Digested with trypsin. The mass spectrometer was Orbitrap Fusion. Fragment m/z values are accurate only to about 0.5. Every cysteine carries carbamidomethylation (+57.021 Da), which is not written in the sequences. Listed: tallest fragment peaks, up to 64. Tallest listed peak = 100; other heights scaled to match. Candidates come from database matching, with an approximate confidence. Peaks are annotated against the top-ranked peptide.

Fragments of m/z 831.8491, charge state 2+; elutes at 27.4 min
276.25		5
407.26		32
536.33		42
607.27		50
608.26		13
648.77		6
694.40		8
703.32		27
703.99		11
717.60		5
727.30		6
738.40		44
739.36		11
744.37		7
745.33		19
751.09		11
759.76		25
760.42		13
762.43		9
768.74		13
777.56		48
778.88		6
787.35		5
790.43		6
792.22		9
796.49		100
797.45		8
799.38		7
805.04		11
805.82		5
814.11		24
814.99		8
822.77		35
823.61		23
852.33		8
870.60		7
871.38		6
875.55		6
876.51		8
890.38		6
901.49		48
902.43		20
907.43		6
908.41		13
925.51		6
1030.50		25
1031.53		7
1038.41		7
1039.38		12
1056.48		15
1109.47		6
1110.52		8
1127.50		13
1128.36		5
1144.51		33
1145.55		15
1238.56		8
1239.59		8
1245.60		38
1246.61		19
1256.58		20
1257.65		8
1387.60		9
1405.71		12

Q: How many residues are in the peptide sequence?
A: Residues: 14.

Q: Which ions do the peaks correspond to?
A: y5 607.27; y7 901.49; y6 738.40; y4 536.33; y10 1245.60; parent-H2O 2+ 822.77; y9 1144.51; y3 407.26; y11 2+ 703.32; y8 1030.50; b11 1256.58; y7 M+1 902.43; y10 M+1 1246.61; b7-NH3 745.33; b9 1056.48; y9 M+1 1145.55; b10 1127.50; b8-NH3 908.41; y5 M+1 608.26; b9-NH3 1039.38; y11 1405.71; y12-H2O 2+ 751.09; y6 M+1 739.36; b12 1387.60; b7 762.43; b11 M+1 1257.65; b11-H2O 1238.56; b10-NH3 1110.52; b9-H2O 1038.41; b7-H2O 744.37; y8 M+1 1031.53; b10-H2O 1109.47; b8-H2O 907.43; b8 925.51; b10 M+1 1128.36; y2 276.25

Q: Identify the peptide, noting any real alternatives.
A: GSLCTNEYMAEMTR (secure)

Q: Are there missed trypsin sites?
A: No.

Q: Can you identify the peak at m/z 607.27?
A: The ion observed at m/z 607.27 is y5. It represents the last 5 residues (AEMTR), charge 1+.

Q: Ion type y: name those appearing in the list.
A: y2, y3, y4, y5, y6, y7, y8, y9, y10 and y11.

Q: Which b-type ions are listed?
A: b7, b8, b9, b10, b11 and b12.